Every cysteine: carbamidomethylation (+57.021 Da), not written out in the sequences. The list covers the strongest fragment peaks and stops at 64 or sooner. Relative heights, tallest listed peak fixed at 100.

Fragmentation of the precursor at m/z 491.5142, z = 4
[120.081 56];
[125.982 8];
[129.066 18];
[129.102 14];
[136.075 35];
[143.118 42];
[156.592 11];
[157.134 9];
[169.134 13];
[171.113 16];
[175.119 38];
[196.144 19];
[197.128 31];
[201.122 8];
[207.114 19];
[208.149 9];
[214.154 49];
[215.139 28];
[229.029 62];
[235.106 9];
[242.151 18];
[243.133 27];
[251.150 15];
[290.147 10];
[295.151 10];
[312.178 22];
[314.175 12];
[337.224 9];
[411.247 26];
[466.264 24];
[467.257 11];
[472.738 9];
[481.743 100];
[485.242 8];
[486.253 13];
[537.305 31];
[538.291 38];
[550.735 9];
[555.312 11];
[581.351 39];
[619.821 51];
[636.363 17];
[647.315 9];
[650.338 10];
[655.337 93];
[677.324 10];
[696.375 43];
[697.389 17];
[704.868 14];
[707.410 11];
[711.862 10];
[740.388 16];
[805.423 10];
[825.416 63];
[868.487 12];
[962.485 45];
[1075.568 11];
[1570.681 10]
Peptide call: QILEAVAYLHEN[Deamidated]GIVHR
Confidence in the match: near certain
Other possibilities: -
Modifications: deamidation on N12
Precursor error: -2.3 ppm
Matched intensity: 71%
Backbone bonds with an ion: 13 of 16
From protein: Calcium/calmodulin-dependent protein kinase type IV (CAMK4, Q16566)
Position in protein: 147-163
Organism: Homo sapiens
Observed mass: 1962.028 Da
Order taken from the database: Q1-I2, L3-E4, G13-I14
Annotated peaks:
175.12 → y1
312.18 → y2
156.59 → y2(2+)
411.25 → y3
581.35 → y5
696.38 → y6
825.42 → y7
962.49 → y8
481.74 → y8(2+)
1075.57 → y9
538.29 → y9(2+)
619.82 → y10(2+)
655.34 → y11(2+)
704.87 → y12(2+)
740.39 → y13(2+)
242.15 → b2
555.31 → b5
295.15 → y2-NH3
472.74 → y8-H2O(2+)
337.22 → b3-H2O
466.26 → b4-H2O
537.31 → b5-H2O
636.36 → b6-H2O
707.41 → b7-H2O
214.15 → a2
143.12 → internal AV-CO
171.11 → internal AV
207.11 → internal AY-CO
215.14 → internal LE-CO
235.11 → internal AY
243.13 → internal LE
251.15 → internal LH
136.08 → immonium Y

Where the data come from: The sample comes from Homo sapiens. Recorded for this sample: material: frontal cortex; clinical group: Alzheimer's disease. Digest: trypsin. Spectra were recorded on Orbitrap Eclipse using HCD fragmentation.